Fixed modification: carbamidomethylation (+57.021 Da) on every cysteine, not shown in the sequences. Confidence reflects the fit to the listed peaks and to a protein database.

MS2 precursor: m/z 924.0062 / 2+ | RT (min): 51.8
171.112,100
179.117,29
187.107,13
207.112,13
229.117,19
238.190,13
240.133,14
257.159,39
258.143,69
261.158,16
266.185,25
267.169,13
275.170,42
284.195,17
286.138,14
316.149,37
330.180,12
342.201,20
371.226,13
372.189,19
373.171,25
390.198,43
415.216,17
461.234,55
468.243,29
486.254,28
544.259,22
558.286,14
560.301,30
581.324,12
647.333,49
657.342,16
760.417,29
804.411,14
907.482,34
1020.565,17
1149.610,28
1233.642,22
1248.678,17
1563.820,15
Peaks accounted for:
y_2 +QK 275.170
y_3 +D 390.198
y_4 +A 461.234
y_5 +V 560.301
y_6 +S 647.333
y_7 +L 760.417
y_8 +F 907.482
y_9 +L 1020.565
y_10 +E 1149.610
y_11 +V 1248.678
y_14 +SDL 1563.820
b_2 +(ac)-LK 284.195
b_3 +S 371.226
b_4 +D 486.254
y_2-H2O 257.159
y_2-NH3 258.143
y_3-H2O 372.189
y_3-NH3 373.171
b_2-H2O 266.185
b_2-NH3 267.169
b_4-H2O 468.243
b_5-H2O 581.324
int VA 171.112
int SV 187.107
int DL 229.117
int LF 261.158
int VAD 286.138
int SDL 316.149
int LVE 342.201
int SDLV 415.216
Matches: {"(ac)-LKSDLVELFLSVADQK": "moderate, 70%", "LK(ac)SDLVELFLSVADQK": "very low, 15%"}
Localization is not certain.
From protein: Phosphoribosylamine--glycine ligase (purD, A5FL49)
Organism: Flavobacterium johnsoniae

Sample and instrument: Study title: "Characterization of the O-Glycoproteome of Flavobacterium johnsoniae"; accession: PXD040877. The sample originates from Flavobacterium johnsoniae UW101. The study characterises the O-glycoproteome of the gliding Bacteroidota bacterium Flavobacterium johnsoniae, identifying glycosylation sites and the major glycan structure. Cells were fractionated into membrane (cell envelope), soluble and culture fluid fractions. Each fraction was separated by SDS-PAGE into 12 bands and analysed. The sample: strain: UW101; material: soluble fraction; extract: SDS-PAGE gel bands, trypsin digest. Protein digestion was performed with trypsin. The instrument in this experiment was Orbitrap Fusion Lumos.